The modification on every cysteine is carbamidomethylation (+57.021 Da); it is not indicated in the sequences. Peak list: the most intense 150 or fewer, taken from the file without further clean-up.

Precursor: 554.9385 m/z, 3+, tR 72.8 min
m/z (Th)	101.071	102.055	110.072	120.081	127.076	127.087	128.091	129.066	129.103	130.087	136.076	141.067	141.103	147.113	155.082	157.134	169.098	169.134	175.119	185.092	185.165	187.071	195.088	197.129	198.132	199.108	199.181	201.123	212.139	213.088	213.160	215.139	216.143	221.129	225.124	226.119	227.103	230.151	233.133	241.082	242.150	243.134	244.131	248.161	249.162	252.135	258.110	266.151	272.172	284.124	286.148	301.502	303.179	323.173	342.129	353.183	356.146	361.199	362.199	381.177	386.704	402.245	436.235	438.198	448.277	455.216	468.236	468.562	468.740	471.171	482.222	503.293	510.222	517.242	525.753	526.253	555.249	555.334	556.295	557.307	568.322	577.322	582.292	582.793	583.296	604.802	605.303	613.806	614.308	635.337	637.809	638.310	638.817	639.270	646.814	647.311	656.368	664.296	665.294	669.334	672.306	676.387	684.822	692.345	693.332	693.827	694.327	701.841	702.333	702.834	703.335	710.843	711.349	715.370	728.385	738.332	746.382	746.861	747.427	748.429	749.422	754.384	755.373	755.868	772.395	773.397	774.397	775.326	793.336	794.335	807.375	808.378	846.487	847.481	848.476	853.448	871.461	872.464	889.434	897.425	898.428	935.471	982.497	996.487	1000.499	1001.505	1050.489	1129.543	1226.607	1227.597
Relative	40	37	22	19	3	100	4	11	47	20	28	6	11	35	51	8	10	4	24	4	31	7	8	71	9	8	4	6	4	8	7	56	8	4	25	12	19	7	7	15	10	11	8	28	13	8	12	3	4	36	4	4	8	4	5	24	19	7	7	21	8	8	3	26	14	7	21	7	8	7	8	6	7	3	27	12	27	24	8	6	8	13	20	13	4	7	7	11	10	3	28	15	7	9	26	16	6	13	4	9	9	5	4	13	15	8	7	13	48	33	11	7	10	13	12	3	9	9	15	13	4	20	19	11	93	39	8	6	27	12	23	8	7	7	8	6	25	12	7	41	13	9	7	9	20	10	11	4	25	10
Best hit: ELQELDKDDESLTK [0.99]
PTMs: none; Monoisotopic mass: 1661.7996 Da; Mass error: -3.5 ppm; Bonds covered: 11 of 13; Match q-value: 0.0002; Protein: Rho GDP dissociation inhibitor beta (ARHGDIB, F1NLT8); Position in protein: 33-46; Precursor neutral mass: 1661.794 Da; Cleavage: one end was not made by the enzyme; Order not fixed by the main ion series: E1-L2, S11-L12
Peak labels: 215.139 (a2), 702.333 (y12-17^2), 129.103 (y1-18), 101.071 (imm. Q), 102.055 (a1), 147.113 (y1), 702.834 (y12-17^2 M+1), 248.161 (y2), 637.809 (y11-18^2), 525.753 (y9^2), 646.814 (y11^2), 225.124 (b2-18), 353.183 (b3-18), 807.375 (y7), 468.236 (y8^2), 130.087 (y1-17), 582.292 (y10^2), 647.311 (y11^2 M+1), 638.310 (y11-18^2 M+1), 448.277 (y4), 577.322 (y5), 692.345 (y6), 582.793 (y10^2 M+1), 701.841 (y12-18^2), 526.253 (y9^2 M+1), 1050.489 (y9), 243.134 (b2), 703.335 (y12-17^2 M+2), 711.349 (y12^2 M+1), 935.471 (y8), 808.378 (y7 M+1), 468.740 (y8^2 M+1), 482.222 (b4-18), 216.143 (a2 M+1), 638.817 (y11-18^2 M+2), 230.151 (y2-18), 710.843 (y12^2), 583.296 (y10^2 M+2), 517.242 (y9-17^2)

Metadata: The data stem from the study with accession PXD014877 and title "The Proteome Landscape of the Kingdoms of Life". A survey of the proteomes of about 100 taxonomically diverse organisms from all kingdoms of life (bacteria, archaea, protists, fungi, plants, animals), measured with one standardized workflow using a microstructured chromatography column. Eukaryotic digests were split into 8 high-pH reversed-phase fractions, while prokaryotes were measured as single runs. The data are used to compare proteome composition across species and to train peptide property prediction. Automated in-StageTip (PreOmics iST) lysis, reduction and alkylation at 95 °C, trypsin/LysC digestion; eukaryotic peptides fractionated into 8 high-pH reversed-phase fractions; nanoLC on uPAC micropillar columns, label-free DDA on Q Exactive HF-X. Experimental condition: organism: Gallus gallus; fraction: high-pH fraction 7. Protease for the digest: trypsin. Peptide fragmentation: HCD.